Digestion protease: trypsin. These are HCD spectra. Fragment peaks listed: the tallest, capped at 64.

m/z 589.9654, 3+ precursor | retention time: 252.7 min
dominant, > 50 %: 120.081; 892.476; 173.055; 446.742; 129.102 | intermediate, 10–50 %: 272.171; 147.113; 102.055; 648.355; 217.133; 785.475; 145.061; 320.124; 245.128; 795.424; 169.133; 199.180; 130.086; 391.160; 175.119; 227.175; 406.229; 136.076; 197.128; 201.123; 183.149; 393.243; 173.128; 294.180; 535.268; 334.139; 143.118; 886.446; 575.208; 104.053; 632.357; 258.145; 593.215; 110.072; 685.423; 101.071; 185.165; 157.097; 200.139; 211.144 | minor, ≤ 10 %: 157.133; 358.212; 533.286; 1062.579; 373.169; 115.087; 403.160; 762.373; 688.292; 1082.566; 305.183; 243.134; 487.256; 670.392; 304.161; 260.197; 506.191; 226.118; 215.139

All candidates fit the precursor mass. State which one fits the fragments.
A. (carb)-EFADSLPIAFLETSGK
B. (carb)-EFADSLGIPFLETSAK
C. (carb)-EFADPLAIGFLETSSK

(carb)-EFADSLGIPFLETSAK (B). Ion types: b and y; matched: 7 for A, 14 for B and 5 for C.

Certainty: 99%
Peak labels:
- 120.081: imm(F)
- 892.476: y8
- 173.055: b1
- 446.742: y8(2+)
- 129.102: y1-H2O
- 147.113: y1
- 102.055: imm(E)
- 648.355: y6
- 217.133: PF-CO internal
- 145.061: a1
- 320.124: b2
- 245.128: PF internal
- 795.424: y7
- 130.086: y1-NH3
- 391.160: b3
- 406.229: y4
- 201.123: y2-NH3
- 183.149: IP-CO internal
- 535.268: y5
- 334.139: FAD internal
- 575.208: b5-H2O
- 258.145: SLG internal
- 593.215: b5
- 200.139: y2-H2O
- 211.144: IP internal
- 358.212: IPF internal
- 1062.579: y10
- 373.169: DSLG internal
- 688.292: b6-H2O
- 305.183: y3
- 243.134: LE internal
- 487.256: PFLE internal
- 506.191: b4
- 215.139: LE-CO internal